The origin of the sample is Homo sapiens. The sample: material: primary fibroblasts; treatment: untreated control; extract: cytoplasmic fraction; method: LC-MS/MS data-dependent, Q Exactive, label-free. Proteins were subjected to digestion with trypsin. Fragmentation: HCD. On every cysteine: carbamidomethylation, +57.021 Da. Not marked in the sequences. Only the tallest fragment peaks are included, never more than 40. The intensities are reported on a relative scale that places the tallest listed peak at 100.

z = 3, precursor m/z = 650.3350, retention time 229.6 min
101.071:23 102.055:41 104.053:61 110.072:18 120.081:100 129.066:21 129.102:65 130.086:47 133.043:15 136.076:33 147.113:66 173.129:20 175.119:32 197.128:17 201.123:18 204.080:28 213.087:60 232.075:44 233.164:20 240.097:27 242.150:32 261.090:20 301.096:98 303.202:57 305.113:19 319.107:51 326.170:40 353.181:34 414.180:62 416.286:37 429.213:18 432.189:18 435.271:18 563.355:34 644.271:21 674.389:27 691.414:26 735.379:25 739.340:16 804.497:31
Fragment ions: 120.08 Imm-F | 301.10 b3-18 | 147.11 y1 | 129.10 y1-18 | 414.18 b4-18 | 104.05 Imm-M | 213.09 internal PD | 303.20 y3 | 319.11 b3 | 130.09 y1-17 | 232.08 b2 | 102.06 Imm-E | 326.17 internal IPD | 416.29 y4 | 563.36 y5 | 242.15 internal QL | 804.50 y7 | 204.08 a2 | 674.39 y6-17 | 691.41 y6 | 101.07 Imm-Q | 644.27 b6 | 173.13 internal SI-28 | 261.09 internal ME | 432.19 b4 | 201.12 internal SI | 739.34 b7-18 | 133.04 a1
Candidates:
- CASIPDIMEQLQFIGVK (99%)
Share of listed intensity explained: 80% | Bond coverage: 10 of 16 | Source protein: DBH-like monooxygenase protein 1 (MOXD1, Q6UVY6) | Residues: 480-496 | Measured neutral mass: 1947.983 Da | Residues whose order the peaks leave open: C1-A2, P5-D6, I7-Q10, G15-V16